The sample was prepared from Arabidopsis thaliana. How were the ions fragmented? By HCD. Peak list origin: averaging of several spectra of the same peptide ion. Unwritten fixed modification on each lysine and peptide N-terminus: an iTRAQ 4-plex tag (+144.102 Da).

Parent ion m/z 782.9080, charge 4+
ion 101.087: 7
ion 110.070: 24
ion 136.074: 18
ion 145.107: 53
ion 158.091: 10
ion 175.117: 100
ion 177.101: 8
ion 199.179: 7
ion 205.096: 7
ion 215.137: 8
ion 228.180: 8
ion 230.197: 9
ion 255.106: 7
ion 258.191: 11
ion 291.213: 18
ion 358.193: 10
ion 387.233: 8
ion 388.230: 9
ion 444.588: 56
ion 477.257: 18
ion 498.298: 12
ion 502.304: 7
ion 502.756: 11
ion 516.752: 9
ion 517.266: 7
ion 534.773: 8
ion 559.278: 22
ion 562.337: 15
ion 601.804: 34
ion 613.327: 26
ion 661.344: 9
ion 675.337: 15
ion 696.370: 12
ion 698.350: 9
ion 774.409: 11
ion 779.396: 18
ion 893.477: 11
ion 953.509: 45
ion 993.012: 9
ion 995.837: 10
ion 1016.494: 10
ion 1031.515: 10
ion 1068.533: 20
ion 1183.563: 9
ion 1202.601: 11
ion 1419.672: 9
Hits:
1) LEGDRESTLGFVDLLRDDYVEKDR | 99%
Calculated mass: 3127.6029 Da
Explained intensity: 65%
Fragment matches: 136.074 [Imm-Y], 145.107 [tag ion], 158.091 [y1-NH3+], 175.117 [y1+], 177.101 [internal-GF-CO], 205.096 [internal-GF], 215.137 [internal-TL], 230.197 [a1+], 258.191 [b1+], 358.193 [b5++], 387.233 [b2+], 388.230 [internal-KD], 477.257 [y6++], 498.298 [internal-DLLR], 516.752 [b8++], 517.266 [internal-EKD], 534.773 [y7++], 559.278 [b4+], 562.337 [y3+], 601.804 [b10++], 675.337 [b11++], 698.350 [b5-NH3+], 774.409 [y11-H2O++], 953.509 [y6+], 1068.533 [y7+], 1183.563 [y8+], 1202.601 [b10+]